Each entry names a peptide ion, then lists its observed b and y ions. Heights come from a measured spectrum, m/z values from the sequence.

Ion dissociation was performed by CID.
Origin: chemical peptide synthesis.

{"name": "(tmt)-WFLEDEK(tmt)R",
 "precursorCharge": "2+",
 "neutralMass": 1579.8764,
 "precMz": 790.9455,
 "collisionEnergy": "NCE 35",
 "peak_list": [[388.727,7,"y4^2"],[416.250,25,"b1"],[509.790,1,"y6^2"],[532.377,51,"y2"],[563.318,19,"b2"],[583.324,5,"y7^2"],[661.419,78,"y3"],[676.402,19,"b3"],[703.890,16,"b7^2"],[776.446,18,"y4"],[805.445,21,"b4"],[905.489,10,"y5"],[920.472,100,"b5"],[1018.573,15,"y6"],[1049.514,37,"b6"],[1165.641,25,"y7"],[1406.772,12,"b7"]]}

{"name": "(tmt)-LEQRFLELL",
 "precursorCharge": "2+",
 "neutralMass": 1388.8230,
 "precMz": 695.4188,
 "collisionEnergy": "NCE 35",
 "peak_list": [[245.186,2,"y2"],[343.254,9,"b1"],[378.732,11,"b4^2"],[452.266,7,"b5^2"],[472.297,30,"b2"],[508.808,12,"b6^2"],[573.329,100,"b7^2"],[600.355,5,"b3"],[629.871,48,"b8^2"],[756.457,3,"b4"],[790.482,4,"y6"],[903.525,1,"b5"],[918.541,34,"y7"],[1016.609,3,"b6"],[1047.583,14,"y8"],[1145.652,8,"b7"],[1258.736,1,"b8"]]}

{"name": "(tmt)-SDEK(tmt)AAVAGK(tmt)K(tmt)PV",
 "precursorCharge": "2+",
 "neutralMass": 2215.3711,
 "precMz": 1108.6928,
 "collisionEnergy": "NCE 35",
 "peak_list": [[432.229,6,"b2"],[561.272,4,"b3"],[572.397,4,"y3"],[580.340,5,"b7^2"],[822.998,10,"b10^2"],[828.561,19,"y10^2"],[893.082,38,"y11^2"],[918.530,18,"b4"],[929.655,3,"y4"],[950.595,11,"y12^2"],[986.676,22,"y5"],[989.567,12,"b5"],[1001.627,100,"b11^2"],[1050.153,5,"b12^2"],[1057.713,29,"y6"],[1060.604,27,"b6"],[1156.782,5,"y7"],[1159.672,17,"b7"],[1227.819,15,"y8"],[1230.709,24,"b8"],[1287.731,2,"b9"],[1298.856,10,"y9"],[1644.989,6,"b10"],[1656.114,4,"y10"],[1785.156,3,"y11"],[1900.183,1,"y12"]]}

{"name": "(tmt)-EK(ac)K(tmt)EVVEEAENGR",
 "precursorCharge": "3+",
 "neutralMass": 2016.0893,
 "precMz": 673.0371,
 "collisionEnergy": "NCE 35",
 "peak_list": [[232.140,2,"y2"],[346.183,30,"y3"],[359.213,10,"b1"],[443.792,10,"b3^2"],[475.226,4,"y4"],[501.746,4,"y9^2"],[508.313,56,"b4^2"],[529.318,11,"b2"],[546.263,41,"y5"],[557.847,94,"b5^2"],[607.381,86,"b6^2"],[675.306,2,"y6"],[736.424,100,"b8^2"],[744.896,14,"y11^2"],[771.943,52,"b9^2"],[804.348,25,"y7"],[829.949,36,"y12^2"],[836.464,80,"b10^2"],[886.576,7,"b3"],[893.485,21,"b11^2"],[903.417,26,"y8"],[921.996,52,"b12^2"],[1002.485,13,"y9"],[1015.619,1,"b4"],[1114.687,3,"b5"],[1131.528,5,"y10"],[1213.756,2,"b6"]]}

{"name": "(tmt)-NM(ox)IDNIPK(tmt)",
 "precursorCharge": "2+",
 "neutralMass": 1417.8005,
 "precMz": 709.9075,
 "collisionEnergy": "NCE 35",
 "peak_list": [[344.213,6,"b1"],[376.276,15,"y1"],[473.328,100,"y2"],[491.249,5,"b2"],[538.305,3,"y7^2"],[586.413,9,"y3"],[604.333,10,"b3"],[700.456,74,"y4"],[719.360,34,"b4"],[815.482,11,"y5"],[833.402,10,"b5"],[928.567,9,"y6"],[946.487,43,"b6"],[1043.539,6,"b7"],[1075.602,3,"y7"]]}

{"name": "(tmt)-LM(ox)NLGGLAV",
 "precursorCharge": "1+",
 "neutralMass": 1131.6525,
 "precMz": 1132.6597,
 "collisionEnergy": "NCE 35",
 "peak_list": [[343.254,3,"b1"],[490.290,5,"b2"],[604.333,9,"b3"],[717.417,26,"b4"],[774.438,15,"b5"],[790.413,3,"y8"],[831.460,22,"b6"],[944.544,97,"b7"],[1015.581,100,"b8"]]}

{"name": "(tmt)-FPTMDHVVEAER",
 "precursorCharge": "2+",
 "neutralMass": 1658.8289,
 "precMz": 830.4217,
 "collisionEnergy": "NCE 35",
 "peak_list": [[375.199,8,"y3"],[377.239,27,"b1"],[474.291,4,"b2"],[479.736,10,"b6^2"],[504.241,3,"y4"],[529.271,6,"b7^2"],[543.256,1,"y9^2"],[575.339,4,"b3"],[578.805,5,"b8^2"],[593.780,1,"y10^2"],[603.310,5,"y5"],[642.306,9,"y11^2"],[643.326,7,"b9^2"],[678.845,6,"b10^2"],[702.378,6,"y6"],[706.380,3,"b4"],[743.366,10,"b11^2"],[821.406,100,"b5"],[839.437,39,"y7"],[954.464,4,"y8"],[958.465,5,"b6"],[1057.534,5,"b7"],[1085.504,5,"y9"],[1156.602,3,"b8"],[1186.552,4,"y10"],[1283.605,51,"y11"],[1285.645,19,"b9"],[1356.682,1,"b10"],[1485.724,10,"b11"]]}

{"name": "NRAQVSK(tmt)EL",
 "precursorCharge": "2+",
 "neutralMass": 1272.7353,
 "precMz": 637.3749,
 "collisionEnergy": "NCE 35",
 "peak_list": [[271.151,10,"b2"],[342.188,4,"b3"],[466.784,2,"y6^2"],[470.247,5,"b4"],[502.303,1,"y7^2"],[507.306,16,"b7^2"],[569.315,5,"b5"],[571.828,73,"b8^2"],[580.353,100,"y8^2"],[618.402,10,"y3"],[656.347,3,"b6"],[705.434,34,"y4"],[804.503,23,"y5"],[932.561,12,"y6"],[1003.599,33,"y7"],[1013.605,1,"b7"]]}

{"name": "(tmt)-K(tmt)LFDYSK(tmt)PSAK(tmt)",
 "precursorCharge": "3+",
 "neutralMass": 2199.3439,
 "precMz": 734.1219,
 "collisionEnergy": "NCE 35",
 "peak_list": [[376.276,5,"y1"],[447.313,4,"y2"],[481.807,14,"b4^2"],[494.831,5,"y5^2"],[534.345,2,"y3"],[538.347,4,"y6^2"],[563.339,1,"b5^2"],[587.428,6,"b1"],[606.855,3,"b6^2"],[619.879,100,"y7^2"],[631.398,37,"y4"],[677.393,4,"y8^2"],[700.512,4,"b2"],[750.927,4,"y9^2"],[785.484,43,"b7^2"],[807.469,8,"y10^2"],[834.010,2,"b8^2"],[847.581,2,"b3"],[877.526,1,"b9^2"],[913.045,5,"b10^2"],[962.608,43,"b4"],[988.656,2,"y5"],[1075.688,1,"y6"],[1125.671,2,"b5"],[1212.703,2,"b6"],[1238.751,5,"y7"]]}

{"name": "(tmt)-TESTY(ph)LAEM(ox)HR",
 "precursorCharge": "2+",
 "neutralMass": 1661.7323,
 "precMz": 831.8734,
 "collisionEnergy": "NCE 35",
 "peak_list": [[312.178,17,"y2"],[330.150,3,"y5^2"],[331.218,18,"b1"],[386.692,3,"y6^2"],[459.213,46,"y3"],[460.260,84,"b2"],[508.207,4,"y7^2"],[547.292,18,"b3"],[558.731,6,"y8^2"],[588.256,27,"y4"],[648.340,14,"b4"],[659.293,31,"y5"],[666.768,9,"y10^2"],[744.818,20,"b10^2"],[772.377,47,"y6"],[891.370,19,"b5"],[1004.454,27,"b6"],[1015.407,11,"y7"],[1075.491,36,"b7"],[1116.454,17,"y8"],[1203.486,64,"y9"],[1204.534,100,"b8"],[1332.529,7,"y10"],[1351.569,21,"b9"],[1488.628,40,"b10"]]}

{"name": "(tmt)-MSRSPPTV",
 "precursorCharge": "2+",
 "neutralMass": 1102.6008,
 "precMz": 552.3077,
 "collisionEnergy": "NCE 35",
 "peak_list": [[219.134,3,"y2"],[316.187,15,"y3"],[328.690,5,"y6^2"],[346.192,15,"b4^2"],[361.211,2,"b1"],[372.206,5,"y7^2"],[394.718,3,"b5^2"],[413.239,100,"y4"],[443.244,23,"b6^2"],[448.243,12,"b2"],[493.768,70,"b7^2"],[500.271,10,"y5"],[604.344,25,"b3"],[656.373,12,"y6"],[691.376,30,"b4"],[743.405,1,"y7"],[788.429,4,"b5"],[986.529,2,"b7"]]}

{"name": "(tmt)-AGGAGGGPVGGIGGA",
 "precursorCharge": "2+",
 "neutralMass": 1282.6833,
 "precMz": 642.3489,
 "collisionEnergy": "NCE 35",
 "peak_list": [[204.098,5,"y3"],[301.207,5,"b1"],[317.182,6,"y4"],[358.229,3,"b2"],[374.203,8,"y5"],[415.250,5,"b3"],[431.225,44,"y6"],[486.287,14,"b4"],[530.293,3,"y7"],[543.309,100,"b5"],[600.330,13,"b6"],[627.346,24,"y8"],[657.352,13,"b7"],[684.367,8,"y9"],[741.389,3,"y10"],[754.405,2,"b8"],[798.410,11,"y11"],[853.473,81,"b9"],[869.448,3,"y12"],[910.494,21,"b10"],[926.469,5,"y13"],[967.516,35,"b11"],[983.490,5,"y14"],[1080.600,22,"b12"]]}

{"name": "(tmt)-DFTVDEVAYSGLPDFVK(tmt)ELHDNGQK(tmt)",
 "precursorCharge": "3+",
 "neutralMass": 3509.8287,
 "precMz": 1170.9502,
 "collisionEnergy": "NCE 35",
 "peak_list": [[345.197,2,"b1"],[376.276,12,"y1"],[464.246,2,"y6^2"],[492.266,5,"b2"],[504.334,3,"y2"],[561.356,25,"y3"],[585.309,2,"y8^2"],[593.313,6,"b3"],[675.399,12,"y4"],[692.382,10,"b4"],[763.938,5,"y9^2"],[790.426,7,"y5"],[807.409,32,"b5"],[813.472,4,"y10^2"],[887.007,12,"y11^2"],[927.485,16,"y6"],[936.451,21,"b6"],[944.520,4,"y12^2"],[993.046,19,"y13^2"],[1035.520,20,"b7"],[1040.569,16,"y7"],[1049.589,7,"y14^2"],[1078.099,13,"y15^2"],[1106.557,100,"b8"],[1121.615,9,"y16^2"],[1171.620,1,"b17^2"],[1203.147,5,"y17^2"],[1236.141,12,"b18^2"],[1238.665,11,"y18^2"],[1269.620,11,"b9"],[1288.200,5,"y19^2"],[1292.683,9,"b19^2"],[1352.721,17,"y20^2"],[1356.652,5,"b10"],[1361.212,3,"b20^2"],[1410.234,6,"y21^2"],[1413.674,6,"b11"],[1418.726,16,"b21^2"],[1459.769,5,"y22^2"],[1504.258,2,"b23^2"],[1510.292,2,"y23^2"],[1526.869,17,"y9"],[1568.287,4,"b24^2"],[1583.827,6,"y24^2"],[1623.810,2,"b13"],[1625.938,2,"y10"],[1738.837,6,"b14"],[1773.006,2,"y11"],[1888.033,1,"y12"],[1984.974,4,"b16"]]}

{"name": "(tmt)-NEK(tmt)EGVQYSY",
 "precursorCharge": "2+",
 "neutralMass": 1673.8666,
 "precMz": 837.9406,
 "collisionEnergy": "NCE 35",
 "peak_list": [[344.213,4,"b1"],[473.256,9,"b2"],[508.792,13,"b5^2"],[558.327,28,"b6^2"],[560.235,2,"y4"],[622.356,100,"b7^2"],[703.888,91,"b8^2"],[747.404,76,"b9^2"],[830.514,9,"b3"],[959.556,12,"b4"],[1016.578,5,"b5"],[1115.646,20,"b6"],[1202.625,10,"y8"],[1243.705,5,"b7"],[1331.668,2,"y9"],[1406.768,1,"b8"]]}